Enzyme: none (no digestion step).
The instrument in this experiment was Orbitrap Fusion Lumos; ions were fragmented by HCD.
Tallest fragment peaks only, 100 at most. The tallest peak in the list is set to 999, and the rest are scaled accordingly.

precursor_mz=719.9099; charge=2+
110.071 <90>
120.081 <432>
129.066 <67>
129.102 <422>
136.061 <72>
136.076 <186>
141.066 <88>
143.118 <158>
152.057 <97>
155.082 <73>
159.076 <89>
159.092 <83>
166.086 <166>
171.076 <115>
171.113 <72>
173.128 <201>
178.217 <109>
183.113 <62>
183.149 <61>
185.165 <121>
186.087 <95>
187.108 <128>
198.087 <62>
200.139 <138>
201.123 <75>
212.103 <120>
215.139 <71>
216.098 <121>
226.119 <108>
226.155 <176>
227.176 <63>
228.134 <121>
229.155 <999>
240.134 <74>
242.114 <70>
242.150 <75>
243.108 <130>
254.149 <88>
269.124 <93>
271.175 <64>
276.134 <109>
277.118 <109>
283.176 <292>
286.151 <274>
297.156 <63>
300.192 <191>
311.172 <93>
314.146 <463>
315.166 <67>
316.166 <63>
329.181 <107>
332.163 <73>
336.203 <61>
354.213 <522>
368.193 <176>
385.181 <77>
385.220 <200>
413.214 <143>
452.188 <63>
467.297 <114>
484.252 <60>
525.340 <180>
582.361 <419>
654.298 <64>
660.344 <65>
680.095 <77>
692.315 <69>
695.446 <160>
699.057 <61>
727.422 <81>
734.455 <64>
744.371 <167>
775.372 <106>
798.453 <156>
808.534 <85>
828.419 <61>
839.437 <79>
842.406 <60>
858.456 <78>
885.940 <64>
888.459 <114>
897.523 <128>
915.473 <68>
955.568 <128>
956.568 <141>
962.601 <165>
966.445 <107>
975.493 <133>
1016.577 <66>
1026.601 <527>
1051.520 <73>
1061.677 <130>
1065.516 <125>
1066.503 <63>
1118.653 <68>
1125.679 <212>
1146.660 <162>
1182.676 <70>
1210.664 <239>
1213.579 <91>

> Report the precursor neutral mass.
Multiplying (m/z − 1.00728) by 2 gives a neutral mass of 1437.805 Da.

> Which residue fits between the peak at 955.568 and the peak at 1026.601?
They sit 71.033 apart, and that matches alanine (A) (residue mass 71.037).

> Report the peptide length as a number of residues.
Length: 16 residues.

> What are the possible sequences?
- GGAGAVAM(+15.99)LIGPKAPL (99%)

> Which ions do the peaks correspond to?
229.155: y2 | 300.192: y3 | 525.340: y5 | 582.361: y6 | 695.446: y7 | 808.534: y8 | 955.568: y9 | 1026.601: y10 | 1125.679: y11 | 186.087: b3 | 243.108: b4 | 314.146: b5 | 413.214: b6 | 484.252: b7 | 744.371: b9 | 1210.664: b14 | 962.601: y10-CH4SO | 1061.677: y11-CH4SO | 1146.660: b14-CH4SO | 286.151: a5 | 385.220: a6 | 228.134: int GAV | 242.150: int AVA | 283.176: int GPK | 332.163: int AM(+15.99)L | 354.213: int GPKA | 956.568: y9 13C

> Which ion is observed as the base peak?
That's y2 at m/z 229.155, in other words the last 2 residues (PL), charge 1+.

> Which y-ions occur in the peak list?
y2, y3, y5, y6, y7, y8, y9, y10 and y11.

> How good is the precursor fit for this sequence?
Calculated m/z 719.9080 implies an error of +2.7 ppm.